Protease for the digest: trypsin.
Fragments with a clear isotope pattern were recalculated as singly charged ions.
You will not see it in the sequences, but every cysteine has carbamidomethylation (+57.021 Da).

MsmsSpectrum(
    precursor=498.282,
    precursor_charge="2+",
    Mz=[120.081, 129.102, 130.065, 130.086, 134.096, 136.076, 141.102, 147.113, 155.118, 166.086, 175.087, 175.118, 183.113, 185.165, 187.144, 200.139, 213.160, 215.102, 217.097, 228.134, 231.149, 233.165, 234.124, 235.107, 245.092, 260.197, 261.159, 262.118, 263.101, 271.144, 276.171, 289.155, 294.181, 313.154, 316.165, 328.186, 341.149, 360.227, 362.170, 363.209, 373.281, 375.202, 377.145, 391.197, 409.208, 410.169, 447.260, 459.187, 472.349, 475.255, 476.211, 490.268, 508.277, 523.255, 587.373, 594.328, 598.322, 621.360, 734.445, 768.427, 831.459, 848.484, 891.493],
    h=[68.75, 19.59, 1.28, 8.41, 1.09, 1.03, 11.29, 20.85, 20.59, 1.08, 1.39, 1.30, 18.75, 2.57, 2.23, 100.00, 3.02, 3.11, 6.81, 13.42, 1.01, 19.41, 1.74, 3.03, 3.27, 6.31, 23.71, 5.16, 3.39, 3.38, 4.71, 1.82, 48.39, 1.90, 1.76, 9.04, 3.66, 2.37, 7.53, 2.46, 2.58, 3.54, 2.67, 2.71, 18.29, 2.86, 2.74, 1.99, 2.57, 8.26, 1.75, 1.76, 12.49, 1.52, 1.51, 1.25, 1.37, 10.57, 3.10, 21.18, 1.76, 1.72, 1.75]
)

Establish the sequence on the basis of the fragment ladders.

Precursor m/z = 498.282, charge = 2+, neutral mass = 994.549 Da.

y ladder (C-terminus first), start = water + proton (19.018):
y1 147.113: +128.095 = K
y2 294.181: +147.068 = F
y3 409.208: +115.027 = D
y4 508.277: +99.069 = V
y5 621.360: +113.083 = L/I
y6 768.427: +147.067 = F
Whole peptide (MH+) minus the last y ion: 227.13 = a gap consistent with A + R, or L/I + N, or Q + V

b series (read from the N-terminus; start 1.007, a proton):
b2 228.134: +227.127 = a gap consistent with A + R, or L/I + N, or Q + V
b3 375.202: +147.068 = F

That gives [227.127]FLVDFK; these steps do not settle the rest. Each L may be isoleucine.

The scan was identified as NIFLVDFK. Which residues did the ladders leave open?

- NI: calculated 227.127, observed 227.127
Peptide mass: 994.549 Da (calculated).

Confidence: very strong, 99%
Peak assignments:
120.08 imm F
129.10 y1-H2O+
130.09 y1-NH3+
147.11 y1+
185.17 int. LV-CO
200.14 a2+
213.16 int. LV
215.10 int. VD
228.13 b2+
233.17 int. IF-CO
235.11 int. DF-CO
261.16 int. IF
263.10 int. DF
276.17 y2-H2O+
294.18 y2+
328.19 int. LVD
360.23 int. FLV
362.17 int. VDF
375.20 b3+
391.20 y3-H2O+
409.21 y3+
475.26 int. FLVD
490.27 y4-H2O+
508.28 y4+
621.36 y5+
768.43 y6+